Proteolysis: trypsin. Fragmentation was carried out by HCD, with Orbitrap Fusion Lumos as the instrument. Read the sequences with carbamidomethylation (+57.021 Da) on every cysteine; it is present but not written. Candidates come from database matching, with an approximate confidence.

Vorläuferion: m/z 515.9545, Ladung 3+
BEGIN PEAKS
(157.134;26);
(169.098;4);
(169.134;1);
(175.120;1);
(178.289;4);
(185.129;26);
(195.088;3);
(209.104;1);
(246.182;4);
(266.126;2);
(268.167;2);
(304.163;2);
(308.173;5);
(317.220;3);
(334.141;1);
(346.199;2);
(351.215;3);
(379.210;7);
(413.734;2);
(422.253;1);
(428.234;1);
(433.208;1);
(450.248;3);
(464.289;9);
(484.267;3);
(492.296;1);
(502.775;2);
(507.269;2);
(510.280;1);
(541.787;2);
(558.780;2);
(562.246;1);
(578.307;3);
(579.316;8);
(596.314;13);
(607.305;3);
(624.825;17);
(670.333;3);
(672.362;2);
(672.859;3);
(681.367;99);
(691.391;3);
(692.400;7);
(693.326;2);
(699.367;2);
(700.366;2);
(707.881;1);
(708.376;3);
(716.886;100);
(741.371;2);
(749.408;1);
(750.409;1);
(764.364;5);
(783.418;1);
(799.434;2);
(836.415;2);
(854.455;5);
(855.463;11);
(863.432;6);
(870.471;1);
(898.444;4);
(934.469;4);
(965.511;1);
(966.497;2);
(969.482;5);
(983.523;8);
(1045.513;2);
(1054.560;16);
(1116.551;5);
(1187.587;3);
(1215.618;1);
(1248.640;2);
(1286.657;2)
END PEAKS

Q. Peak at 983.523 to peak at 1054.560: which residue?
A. The residue mass of alanine (A) is 71.037, which matches the gap of 71.037.

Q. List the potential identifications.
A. IALGHAQYIDFAVK
Match confidence: 0.99

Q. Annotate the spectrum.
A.
157.134: a2
185.129: b2
195.088: internal-GH
209.104: internal-HA
246.182: y2
266.126: internal-GHA
308.173: internal-LGH
317.220: y3
334.141: internal-DFA
346.199: b7²⁺
379.210: internal-ALGH
428.234: y7²⁺
433.208: internal-DFAV
464.289: y4
492.296: b5
510.280: prec-NH3³⁺
541.787: b10²⁺
579.316: y5
596.314: y10²⁺
624.825: y11²⁺
672.362: y12-H2O²⁺
672.859: y12-NH3²⁺
681.367: y12²⁺
691.391: b7
692.400: y6
707.881: y13-H2O²⁺
708.376: y13-NH3²⁺
716.886: y13²⁺
854.455: b8
855.463: y7
965.511: y8-H2O
966.497: y8-NH3
983.523: y8
1054.560: y9
1248.640: y11

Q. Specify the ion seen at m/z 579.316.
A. m/z 579.316 corresponds to y5, i.e. the last 5 residues (DFAVK), charge 1+.

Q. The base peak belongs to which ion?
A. That's y13²⁺ at m/z 716.886, in other words the last 13 residues (ALGHAQYIDFAVK), charge 2+.

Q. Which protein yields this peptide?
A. Trifunctional NAD biosynthesis/regulator protein NadR (nadR, P27278), residues 287 to 300.

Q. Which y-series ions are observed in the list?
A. y2, y3, y4, y5, y6, y7, y8, y9, y10, y11, y12 and y13.